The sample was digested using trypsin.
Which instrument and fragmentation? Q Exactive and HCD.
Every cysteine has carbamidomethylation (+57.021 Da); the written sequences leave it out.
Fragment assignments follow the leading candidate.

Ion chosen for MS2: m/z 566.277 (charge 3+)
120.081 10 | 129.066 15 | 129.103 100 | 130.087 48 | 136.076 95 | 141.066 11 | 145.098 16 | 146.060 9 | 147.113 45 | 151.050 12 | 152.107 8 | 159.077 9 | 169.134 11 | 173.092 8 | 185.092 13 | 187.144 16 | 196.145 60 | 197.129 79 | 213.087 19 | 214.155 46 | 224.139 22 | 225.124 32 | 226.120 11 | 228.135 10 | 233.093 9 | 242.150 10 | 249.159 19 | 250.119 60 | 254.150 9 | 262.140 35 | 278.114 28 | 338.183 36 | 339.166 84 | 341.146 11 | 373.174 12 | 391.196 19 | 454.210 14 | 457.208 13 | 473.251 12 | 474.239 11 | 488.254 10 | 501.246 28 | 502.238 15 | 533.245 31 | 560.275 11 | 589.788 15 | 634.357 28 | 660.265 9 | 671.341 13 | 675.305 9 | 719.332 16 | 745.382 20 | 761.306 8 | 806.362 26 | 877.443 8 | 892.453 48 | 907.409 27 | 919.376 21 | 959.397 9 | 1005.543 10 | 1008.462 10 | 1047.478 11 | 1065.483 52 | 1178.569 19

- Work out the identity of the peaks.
  y1 +K: 147.113
y2 +D: 262.140
y6: 719.332
y7 +S: 806.362
y8 +T: 907.409
y8++: 454.210
y9 +T: 1008.462
y10 +G: 1065.483
y10++: 533.245
y11 +L: 1178.569
y11++: 589.788
b2 +QL: 242.150
y1-H2O: 129.103
y1-NH3: 130.087
y3-H2O: 373.174
y10-H2O: 1047.478
b2-H2O: 224.139
b2-NH3: 225.124
b3-H2O: 338.183
b3-NH3: 339.166
b4-H2O: 501.246
a2: 214.155
p-H2O+++: 560.275
GT-H2O internal: 141.066
GT internal: 159.077
LN internal: 228.135
NY-CO internal: 250.119
NY internal: 278.114
LNY internal: 391.196
imm Y: 136.076

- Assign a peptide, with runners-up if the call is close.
    QLNYLGTTSGRDEDK - high

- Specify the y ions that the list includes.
  y1, y2, y6, y7, y8, y9, y10 and y11.

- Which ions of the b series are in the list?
  b2.

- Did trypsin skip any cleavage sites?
  1 left uncut: after R11.